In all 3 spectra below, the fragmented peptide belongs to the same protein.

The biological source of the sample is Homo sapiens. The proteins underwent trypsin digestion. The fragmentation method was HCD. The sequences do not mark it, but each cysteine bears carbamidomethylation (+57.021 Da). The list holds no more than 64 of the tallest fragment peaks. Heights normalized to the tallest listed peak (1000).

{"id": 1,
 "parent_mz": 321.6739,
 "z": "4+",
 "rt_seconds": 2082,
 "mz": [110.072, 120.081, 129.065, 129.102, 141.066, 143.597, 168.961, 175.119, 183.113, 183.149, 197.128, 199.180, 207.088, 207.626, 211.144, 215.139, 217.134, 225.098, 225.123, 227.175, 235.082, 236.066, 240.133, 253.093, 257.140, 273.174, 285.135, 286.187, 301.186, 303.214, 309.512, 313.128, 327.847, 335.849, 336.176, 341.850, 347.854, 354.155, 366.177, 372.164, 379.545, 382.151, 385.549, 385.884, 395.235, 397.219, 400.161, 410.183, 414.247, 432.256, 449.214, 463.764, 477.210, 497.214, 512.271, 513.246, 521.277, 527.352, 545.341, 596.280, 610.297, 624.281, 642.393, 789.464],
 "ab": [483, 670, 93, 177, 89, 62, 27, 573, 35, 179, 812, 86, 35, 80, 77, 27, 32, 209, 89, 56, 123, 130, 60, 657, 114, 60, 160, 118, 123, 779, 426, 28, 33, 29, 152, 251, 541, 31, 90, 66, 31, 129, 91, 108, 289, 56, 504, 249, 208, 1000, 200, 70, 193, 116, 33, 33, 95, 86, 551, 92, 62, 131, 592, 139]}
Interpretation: ELDHFPLEKR
How sure: 99%
Ions assigned: 432.256 (y3), 303.214 (y2), 120.081 (imm F), 253.093 (int(DH)), 642.393 (y5), 175.119 (y1), 545.341 (y4), 347.854 (y8^3), 400.161 (int(DHF)), 110.072 (imm H), 309.512 (y7^3), 395.235 (y6^2), 225.098 (int(DH-28)), 414.247 (y3-18), 477.210 (b4-18), 183.149 (int(PL-28)), 285.135 (int(HF)), 789.464 (y6), 624.281 (b5-18), 286.187 (y2-17), 497.214 (int(DHFP)), 257.140 (int(HF-28)), 385.884 (y9^3 isotope), 521.277 (y8^2), 385.549 (y9^3), 366.177 (int(LDH)), 225.123 (b2-18), 207.626 (y3-18^2), 211.144 (int(PL)), 463.764 (y7^2), 143.597 (y2-17^2), 273.174 (y4^2), 512.271 (y8-18^2), 513.246 (int(LDHF)), 215.139 (a2)

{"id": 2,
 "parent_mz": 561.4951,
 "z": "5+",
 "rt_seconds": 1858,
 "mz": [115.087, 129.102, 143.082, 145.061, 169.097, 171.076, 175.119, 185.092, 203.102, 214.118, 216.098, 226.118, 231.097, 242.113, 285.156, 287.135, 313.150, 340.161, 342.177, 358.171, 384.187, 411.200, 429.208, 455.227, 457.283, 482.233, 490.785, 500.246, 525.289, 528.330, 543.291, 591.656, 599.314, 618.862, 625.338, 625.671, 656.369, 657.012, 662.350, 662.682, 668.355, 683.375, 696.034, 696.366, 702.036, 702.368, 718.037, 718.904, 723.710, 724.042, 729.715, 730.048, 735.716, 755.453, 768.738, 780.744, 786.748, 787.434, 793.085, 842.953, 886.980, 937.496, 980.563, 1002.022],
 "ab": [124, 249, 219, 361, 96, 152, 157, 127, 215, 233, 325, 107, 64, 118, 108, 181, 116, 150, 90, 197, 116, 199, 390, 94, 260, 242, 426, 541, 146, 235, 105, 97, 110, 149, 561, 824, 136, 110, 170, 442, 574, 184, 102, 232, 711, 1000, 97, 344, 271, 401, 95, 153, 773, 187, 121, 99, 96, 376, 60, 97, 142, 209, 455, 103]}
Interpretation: SGAAAAAVTTETAQHAQ[Deamidated]GAKPQVQPQKR
How sure: 99%
Ions assigned: 702.368 (y19^3 isotope), 625.671 (y17^3 isotope), 735.716 (y20^3), 702.036 (y19^3), 668.355 (y18^3), 625.338 (y17^3), 500.246 (b7), 980.563 (y8), 490.785 (y8^2), 429.208 (b6), 787.434 (y14^2), 145.061 (b2), 718.904 (y13^2), 216.098 (b3), 482.233 (b7-18), 528.330 (y4), 214.118 (int(AAA)), 143.082 (int(AA)), 203.102 (int(TT)), 937.496 (y17^2), 411.200 (b6-18), 358.171 (b5), 755.453 (y6), 287.135 (b4), 175.119 (y1), 340.161 (b5-18), 618.862 (y11^2), 525.289 (y14^3), 886.980 (y16^2), 185.092 (int(TT-18)), 115.087 (int(AA-28)), 768.738 (y21^3), 599.314 (b8), 285.156 (int(AAAA)), 226.118 (int(PQ)), 1002.022 (y18^2), 591.656 (y16^3), 842.953 (y15-17^2), 231.097 (int(TE))

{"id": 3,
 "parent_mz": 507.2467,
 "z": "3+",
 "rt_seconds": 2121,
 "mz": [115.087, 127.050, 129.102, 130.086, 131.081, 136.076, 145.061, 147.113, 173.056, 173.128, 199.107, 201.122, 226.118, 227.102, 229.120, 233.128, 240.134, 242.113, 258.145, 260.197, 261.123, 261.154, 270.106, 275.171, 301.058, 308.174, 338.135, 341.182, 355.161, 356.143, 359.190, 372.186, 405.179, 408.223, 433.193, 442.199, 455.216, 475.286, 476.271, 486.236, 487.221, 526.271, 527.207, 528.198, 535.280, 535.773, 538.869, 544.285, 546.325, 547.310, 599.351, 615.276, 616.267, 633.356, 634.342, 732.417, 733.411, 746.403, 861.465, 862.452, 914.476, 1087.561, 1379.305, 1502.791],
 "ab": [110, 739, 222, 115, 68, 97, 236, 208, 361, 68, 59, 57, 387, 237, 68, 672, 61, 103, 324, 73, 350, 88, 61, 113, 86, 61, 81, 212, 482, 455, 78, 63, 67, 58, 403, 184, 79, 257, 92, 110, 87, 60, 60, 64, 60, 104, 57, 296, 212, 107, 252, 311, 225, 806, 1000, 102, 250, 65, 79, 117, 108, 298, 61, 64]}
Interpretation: GDPYPQ[Deamidated]EVSATVQK
How sure: 95%
Ions assigned: 633.356 (y6), 356.143 (int(PQ[Deamidated]E)), 173.056 (b2), 258.145 (y2-17), 1087.561 (y10), 544.285 (y10^2), 475.286 (y4), 145.061 (a2), 129.102 (y1-18), 546.325 (y5), 147.113 (y1), 130.086 (y1-17), 275.171 (y2), 535.773 (y10-17^2), 242.113 (a3), 732.417 (y7), 136.076 (imm Y), 487.221 (int(PYPQ[Deamidated])), 338.135 (int(PQ[Deamidated]E-18)), 455.216 (int(PQ[Deamidated]EV)), 861.465 (y8), 359.190 (int(VSAT)), 308.174 (y6-18^2), 270.106 (b3), 535.280 (y10-18^2)

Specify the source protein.
Ferrochelatase, mitochondrial (FECH, P22830).

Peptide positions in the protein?
SGAAAAAVTTETAQHAQGAKPQVQPQKR (38-65), ELDHFPLEKR (244-253), GDPYPQEVSATVQK (273-286).

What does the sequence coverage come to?
Coverage: 52 of 423 residues, 12%.